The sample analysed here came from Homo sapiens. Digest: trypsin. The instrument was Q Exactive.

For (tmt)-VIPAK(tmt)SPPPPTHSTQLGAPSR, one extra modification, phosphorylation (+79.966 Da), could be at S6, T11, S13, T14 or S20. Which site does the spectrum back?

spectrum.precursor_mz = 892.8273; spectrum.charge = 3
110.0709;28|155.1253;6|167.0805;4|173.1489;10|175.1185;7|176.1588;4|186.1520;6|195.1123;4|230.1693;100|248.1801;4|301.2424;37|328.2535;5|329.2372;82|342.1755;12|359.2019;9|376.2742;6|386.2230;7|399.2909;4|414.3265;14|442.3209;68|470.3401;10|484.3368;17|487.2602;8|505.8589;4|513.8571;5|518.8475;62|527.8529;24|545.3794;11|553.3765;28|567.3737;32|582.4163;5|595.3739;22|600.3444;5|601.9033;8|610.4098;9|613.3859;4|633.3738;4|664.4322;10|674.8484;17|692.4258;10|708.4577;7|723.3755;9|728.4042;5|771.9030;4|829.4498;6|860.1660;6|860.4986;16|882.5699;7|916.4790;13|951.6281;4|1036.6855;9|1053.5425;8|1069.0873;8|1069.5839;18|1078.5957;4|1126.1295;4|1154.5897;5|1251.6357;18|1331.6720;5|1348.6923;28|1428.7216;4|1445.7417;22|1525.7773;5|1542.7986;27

It is on S6, making the peptide (tmt)-VIPAK(tmt)S(ph)PPPPTHSTQLGAPSR. Ion(s) y(13)+ at 1348.6923, y(14)+ at 1445.7417 and y(15)+ at 1542.7986: match for S6, no match for T11. The site that agrees with y(13)+ at 1348.6923, y(14)+ at 1445.7417 and y(15)+ at 1542.7986 is S6 and not S13. y(13)+ at 1348.6923, y(14)+ at 1445.7417 and y(15)+ at 1542.7986 can be explained by S6 but not by T14.

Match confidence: secure, 99%
Fragment matches: 230.1693 = tag ion, 329.2372 = b(1)+, 442.3209 = b(2)+, 518.8475 = b(6)-H3PO4++, 301.2424 = a(1)+, 567.3737 = b(7)-H3PO4++, 1348.6923 = y(13)+, 110.0709 = H immonium, 1542.7986 = y(15)+, 1445.7417 = y(14)+, 1069.5839 = y(19)-H3PO4++ isotope, 1251.6357 = y(12)+, 484.3368 = b(5)++, 674.8484 = y(13)++, 860.4986 = prec-H3PO4+++ isotope, 414.3265 = a(2)+, 916.4790 = y(9)+, 342.1755 = y(3)-NH3+, 664.4322 = b(9)-H3PO4++, 723.3755 = y(14)++, 610.4098 = b(4)+, 1036.6855 = b(6)-H3PO4+, 359.2019 = y(3)+, 487.2602 = y(5)+, 1069.0873 = y(19)-H3PO4++, 1053.5425 = y(10)+, 175.1185 = y(1)+, 860.1660 = prec-H3PO4+++, 829.4498 = y(8)+, 600.3444 = y(6)+, 1525.7773 = y(15)-NH3+, 1154.5897 = y(11)+, 728.4042 = y(7)+, 582.4163 = a(4)+, 1331.6720 = y(13)-NH3+, 195.1123 = PP internal, 771.9030 = y(15)++, 1428.7216 = y(14)-NH3+